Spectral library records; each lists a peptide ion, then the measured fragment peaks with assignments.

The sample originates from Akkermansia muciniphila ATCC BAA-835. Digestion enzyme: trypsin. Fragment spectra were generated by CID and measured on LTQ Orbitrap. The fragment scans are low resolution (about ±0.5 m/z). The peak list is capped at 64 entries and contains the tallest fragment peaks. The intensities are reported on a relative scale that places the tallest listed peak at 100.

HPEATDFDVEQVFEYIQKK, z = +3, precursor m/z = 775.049
	pic 346.27 / 13 [b3-H2O]
	pic 403.06 / 4
	pic 478.47 / 3 [y7^2]
	pic 497.73 / 4
	pic 527.93 / 8 [y8^2]
	pic 562.15 / 5
	pic 571.26 / 5 [b10^2]
	pic 582.78 / 4
	pic 583.42 / 4
	pic 626.08 / 9
	pic 633.40 / 6
	pic 675.64 / 8
	pic 676.66 / 11
	pic 679.42 / 15 [y5]
	pic 680.73 / 4
	pic 697.65 / 4
	pic 706.24 / 16 [y11^2]
	pic 723.58 / 5
	pic 728.62 / 7
	pic 729.62 / 100 [y18^3]
	pic 749.10 / 6
	pic 758.40 / 4 [b13^2]
	pic 763.16 / 22 [y12^2]
	pic 813.76 / 14 [b14-H2O^2]
	pic 823.12 / 4 [b14^2]
	pic 834.82 / 4
	pic 836.94 / 8 [y13^2]
	pic 877.70 / 4
	pic 878.61 / 5
	pic 895.34 / 16 [b8-H2O or b15-H2O^2]
	pic 896.35 / 6
	pic 906.53 / 3
	pic 913.45 / 11 [b8]
	pic 937.40 / 4
	pic 945.02 / 5 [y15^2]
	pic 955.44 / 28 [y7]
	pic 956.67 / 8
	pic 980.21 / 11
	pic 981.11 / 47
	pic 986.30 / 15
	pic 987.06 / 19
	pic 987.75 / 8
	pic 988.86 / 4
	pic 994.42 / 16 [b9-H2O]
	pic 995.38 / 6 [b9-H2O 13C]
	pic 1011.84 / 7
	pic 1012.46 / 7 [b9]
	pic 1036.60 / 7
	pic 1044.86 / 38 [y17^2]
	pic 1045.64 / 43
	pic 1054.58 / 5 [y8]
	pic 1055.38 / 6
	pic 1088.54 / 3
	pic 1089.29 / 4 [b18^2]
	pic 1093.56 / 46 [y18^2]
	pic 1094.46 / 28
	pic 1123.20 / 7
	pic 1141.34 / 6 [b10]
	pic 1142.35 / 4 [b10 13C]
	pic 1182.33 / 5
	pic 1251.41 / 5
	pic 1311.71 / 5 [y10]
	pic 1350.12 / 6
	pic 1351.65 / 5
Chance of being right: 0.99